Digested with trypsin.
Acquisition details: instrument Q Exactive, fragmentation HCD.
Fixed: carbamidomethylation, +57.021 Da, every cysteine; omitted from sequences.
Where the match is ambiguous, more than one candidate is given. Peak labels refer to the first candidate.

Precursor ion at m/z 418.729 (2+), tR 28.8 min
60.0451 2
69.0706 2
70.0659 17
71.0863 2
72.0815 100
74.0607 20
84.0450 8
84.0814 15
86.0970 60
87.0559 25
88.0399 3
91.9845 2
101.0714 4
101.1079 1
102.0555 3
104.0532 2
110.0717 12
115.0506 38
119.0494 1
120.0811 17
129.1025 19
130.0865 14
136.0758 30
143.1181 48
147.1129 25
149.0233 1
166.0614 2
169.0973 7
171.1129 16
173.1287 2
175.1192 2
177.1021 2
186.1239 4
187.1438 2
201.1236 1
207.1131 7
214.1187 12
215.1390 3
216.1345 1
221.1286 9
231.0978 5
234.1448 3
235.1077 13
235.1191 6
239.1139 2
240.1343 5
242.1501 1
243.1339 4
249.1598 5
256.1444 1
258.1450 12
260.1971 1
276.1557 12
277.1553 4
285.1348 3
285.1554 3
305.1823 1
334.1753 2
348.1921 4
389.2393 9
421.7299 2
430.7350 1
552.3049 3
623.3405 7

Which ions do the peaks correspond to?
147.1129 y1 +K, 276.1557 y2 +E, 389.2393 y3 +L, 552.3049 y4 +Y, 623.3405 y5 +A, 115.0506 b1 +(carb)-A, 214.1187 b2 +V, 285.1554 b3 +A, 129.1025 y1-H2O, 130.0865 y1-NH3, 258.1450 y2-H2O, 87.0559 a1, 186.1239 a2, 143.1181 int. VA-CO, 171.1129 int. VA, 207.1131 int. AY-CO, 215.1390 int. LE-CO, 235.1077 int. AY, 243.1339 int. LE, 249.1598 int. YL-CO, 277.1553 int. YL, 334.1753 int. VAY, 348.1921 int. AYL, 72.0815 Imm-V, 84.0450 Imm-E-H2O, 84.0814 Imm-K-NH3, 86.0970 Imm-L/I, 101.1079 Imm-K, 102.0555 Imm-E, 136.0758 Imm-Y

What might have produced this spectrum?
(carb)-AVAYLEK
Estimated probability: 90%
Runners-up: -

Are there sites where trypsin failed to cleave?
Missed cleavages: none.

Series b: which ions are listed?
b1, b2 and b3.